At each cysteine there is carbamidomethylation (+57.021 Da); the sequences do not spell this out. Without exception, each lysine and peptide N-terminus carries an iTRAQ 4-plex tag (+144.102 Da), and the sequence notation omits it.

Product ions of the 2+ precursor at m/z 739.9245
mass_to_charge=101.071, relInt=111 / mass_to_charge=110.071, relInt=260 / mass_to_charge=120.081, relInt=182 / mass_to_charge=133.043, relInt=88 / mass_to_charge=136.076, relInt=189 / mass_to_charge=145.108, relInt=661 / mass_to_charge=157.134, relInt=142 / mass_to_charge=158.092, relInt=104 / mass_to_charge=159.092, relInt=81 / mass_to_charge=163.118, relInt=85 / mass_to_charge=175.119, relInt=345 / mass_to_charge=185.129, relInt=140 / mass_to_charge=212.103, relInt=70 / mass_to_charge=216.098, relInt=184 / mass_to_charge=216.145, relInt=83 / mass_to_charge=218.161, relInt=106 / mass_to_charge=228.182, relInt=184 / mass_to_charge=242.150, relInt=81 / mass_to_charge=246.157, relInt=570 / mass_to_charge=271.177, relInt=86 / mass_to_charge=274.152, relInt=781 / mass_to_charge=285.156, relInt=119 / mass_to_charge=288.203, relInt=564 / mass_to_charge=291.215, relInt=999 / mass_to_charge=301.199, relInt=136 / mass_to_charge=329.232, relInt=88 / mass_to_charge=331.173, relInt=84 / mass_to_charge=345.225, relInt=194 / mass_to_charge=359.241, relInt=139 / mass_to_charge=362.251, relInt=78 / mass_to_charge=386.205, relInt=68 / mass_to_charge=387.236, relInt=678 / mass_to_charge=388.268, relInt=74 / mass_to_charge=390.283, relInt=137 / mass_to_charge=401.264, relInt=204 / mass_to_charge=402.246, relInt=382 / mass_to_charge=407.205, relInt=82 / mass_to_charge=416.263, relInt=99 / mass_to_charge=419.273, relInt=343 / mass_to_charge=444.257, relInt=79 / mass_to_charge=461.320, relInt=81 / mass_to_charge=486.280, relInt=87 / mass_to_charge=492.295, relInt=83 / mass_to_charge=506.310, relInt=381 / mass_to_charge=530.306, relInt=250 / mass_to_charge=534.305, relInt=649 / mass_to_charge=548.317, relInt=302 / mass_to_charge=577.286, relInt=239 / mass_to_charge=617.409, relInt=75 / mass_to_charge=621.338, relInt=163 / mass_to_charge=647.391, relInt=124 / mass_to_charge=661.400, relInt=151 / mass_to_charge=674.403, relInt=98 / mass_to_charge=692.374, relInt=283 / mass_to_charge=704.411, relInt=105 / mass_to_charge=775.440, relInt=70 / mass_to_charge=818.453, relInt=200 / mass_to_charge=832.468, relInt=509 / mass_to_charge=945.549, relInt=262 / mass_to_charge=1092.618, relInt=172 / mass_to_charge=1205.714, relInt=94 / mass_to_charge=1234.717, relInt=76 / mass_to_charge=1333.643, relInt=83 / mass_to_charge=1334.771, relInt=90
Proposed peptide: ELFLGNIEQK (0.99)
Elemental formula: C62[13C]6H111N15[15N]2O19
Calculated mass: 1477.8384 Da
Error: -2.7 ppm
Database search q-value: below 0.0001
Protein: Complex I assembly factor ACAD9, mitochondrial (Acad9, Q8JZN5)
Taxon: Mus musculus
Measured neutral mass: 1477.834 Da
Peak assignments: y1 +K 291.215, y2 +Q 419.273, y3 +E 548.317, y4 +I 661.400, y5 +N 775.440, y6 +G 832.468, y7 +L 945.549, y8 +F 1092.618, b1 +E 274.152, b2 +L 387.236, b3 +F 534.305, b4 +L 647.391, b5 +G 704.411, b6 +N 818.453, y2-18 401.264, y2-17 402.246, y3-18 530.306, a1 246.157, a2 359.241, a3 506.310, internal LGN 285.156, Q immonium 101.071, F immonium 120.081, whole tag 145.108

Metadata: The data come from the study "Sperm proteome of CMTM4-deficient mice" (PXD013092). Sample species: Mus musculus. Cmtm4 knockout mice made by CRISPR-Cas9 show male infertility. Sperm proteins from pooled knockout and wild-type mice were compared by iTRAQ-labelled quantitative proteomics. Recorded for this sample: material: sperm; itraq mix: Cmtm4 knockout and wild type. Digested with trypsin. Instrument for these spectra: Q Exactive.